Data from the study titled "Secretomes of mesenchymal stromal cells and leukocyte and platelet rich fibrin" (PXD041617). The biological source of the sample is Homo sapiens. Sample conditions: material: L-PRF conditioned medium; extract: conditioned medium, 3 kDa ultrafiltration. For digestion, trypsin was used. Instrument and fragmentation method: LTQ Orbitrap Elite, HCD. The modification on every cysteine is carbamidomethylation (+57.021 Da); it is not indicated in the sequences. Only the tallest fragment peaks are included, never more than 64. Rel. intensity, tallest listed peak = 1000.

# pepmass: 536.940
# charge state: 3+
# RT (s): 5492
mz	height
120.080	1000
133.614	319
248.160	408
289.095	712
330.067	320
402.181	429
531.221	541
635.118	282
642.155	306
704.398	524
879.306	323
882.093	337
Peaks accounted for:
y2+: 248.16
y6+: 704.40
b2+: 289.10
b3+: 402.18
b4+: 531.22
immonium F: 120.08
Leading candidate: CQLEINFNTLQTK
Posterior probability: 0.90
Formula: C69H113N19O23S
Calculated monoisotopic mass: 1607.7977 Da
Cleavages seen: 5 of 12
Measured neutral mass: 1607.798 Da
Order not shown by the fragments: C1-Q2, I5-F7, N8-Q11, T12-K13